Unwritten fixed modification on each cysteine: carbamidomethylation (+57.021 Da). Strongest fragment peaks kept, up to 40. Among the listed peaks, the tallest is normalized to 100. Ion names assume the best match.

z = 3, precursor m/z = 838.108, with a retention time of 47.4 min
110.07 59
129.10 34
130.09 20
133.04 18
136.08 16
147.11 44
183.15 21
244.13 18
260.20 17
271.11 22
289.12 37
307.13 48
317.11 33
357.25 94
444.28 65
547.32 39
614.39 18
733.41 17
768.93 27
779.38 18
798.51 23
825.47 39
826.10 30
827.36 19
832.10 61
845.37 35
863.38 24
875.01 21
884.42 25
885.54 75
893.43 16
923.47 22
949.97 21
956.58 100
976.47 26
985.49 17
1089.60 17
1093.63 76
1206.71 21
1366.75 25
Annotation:
  147.11 y1
  260.20 y2
  357.25 y3
  444.28 y4
  614.39 y6
  798.51 y8
  885.54 y9
  956.58 y10
  1093.63 y11
  547.32 y11²⁺
  1366.75 y13
  733.41 y14²⁺
  768.93 y15²⁺
  825.47 y16²⁺
  875.01 y17²⁺
  1089.60 y21²⁺
  863.38 b7
  976.47 b8
  893.43 b16²⁺
  949.97 b17²⁺
  985.49 b18²⁺
  129.10 y1-H2O
  130.09 y1-NH3
  317.11 b2-H2O
  845.37 b7-H2O
  884.42 b16-H2O²⁺
  307.13 a2
  832.10 precursor-H2O³⁺
  244.13 internal DK
  110.07 immonium H
  133.04 immonium C(cam)
  136.08 immonium Y
Candidate peptides:
* [Acetyl]-EYGEDKVIAVCIHASALAVSPLK (80%)
* another sequence or form (20%)
Measured neutral mass: 2511.302 Da

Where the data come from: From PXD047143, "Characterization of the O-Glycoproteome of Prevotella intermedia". Organism: Prevotella intermedia ATCC 25611 = DSM 20706. Recorded for this sample: strain: ATCC 25611. The digesting enzyme was trypsin. Acquired on Orbitrap Fusion Lumos.